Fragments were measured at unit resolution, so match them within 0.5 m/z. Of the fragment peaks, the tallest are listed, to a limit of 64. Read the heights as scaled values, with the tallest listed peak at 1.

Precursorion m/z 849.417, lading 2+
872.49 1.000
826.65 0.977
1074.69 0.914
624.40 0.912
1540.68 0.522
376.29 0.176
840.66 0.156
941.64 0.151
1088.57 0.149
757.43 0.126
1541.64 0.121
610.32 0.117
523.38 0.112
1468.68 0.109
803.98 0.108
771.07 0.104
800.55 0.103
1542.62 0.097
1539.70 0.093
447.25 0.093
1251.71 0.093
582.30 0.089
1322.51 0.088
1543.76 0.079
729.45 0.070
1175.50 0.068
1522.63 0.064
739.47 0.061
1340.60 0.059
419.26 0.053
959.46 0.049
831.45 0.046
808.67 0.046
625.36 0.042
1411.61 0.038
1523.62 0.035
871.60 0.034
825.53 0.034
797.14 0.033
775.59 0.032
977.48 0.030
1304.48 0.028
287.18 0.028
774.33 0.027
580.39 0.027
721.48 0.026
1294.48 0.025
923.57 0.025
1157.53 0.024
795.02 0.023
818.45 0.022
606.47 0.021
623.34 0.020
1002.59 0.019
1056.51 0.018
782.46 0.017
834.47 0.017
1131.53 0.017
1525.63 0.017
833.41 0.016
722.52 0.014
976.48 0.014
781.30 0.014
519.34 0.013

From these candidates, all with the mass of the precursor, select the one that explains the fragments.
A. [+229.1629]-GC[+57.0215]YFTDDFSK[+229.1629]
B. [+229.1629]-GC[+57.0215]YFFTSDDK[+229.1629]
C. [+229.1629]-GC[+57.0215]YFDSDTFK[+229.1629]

Candidate C: [+229.1629]-GC[+57.0215]YFDSDTFK[+229.1629]. For the b and y ions, the match counts are 11 for A, 11 for B and 18 for C.

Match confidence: 99%
Interpreted peaks:
mz,ion
287.18,b1
376.29,y1
419.26,a2
447.25,b2
523.38,y2
582.30,a3
606.47,y3-18
610.32,b3
624.40,y3
625.36,y3 iso1
721.48,y4-18
729.45,a4
757.43,b4
826.65,y5
840.66,prec-18(2+)
872.49,b5
923.57,y6-18
941.64,y6
959.46,b6
1056.51,b7-18
1088.57,y7
1157.53,b8-18
1175.50,b8
1251.71,y8
1304.48,b9-18
1322.51,b9
1411.61,y9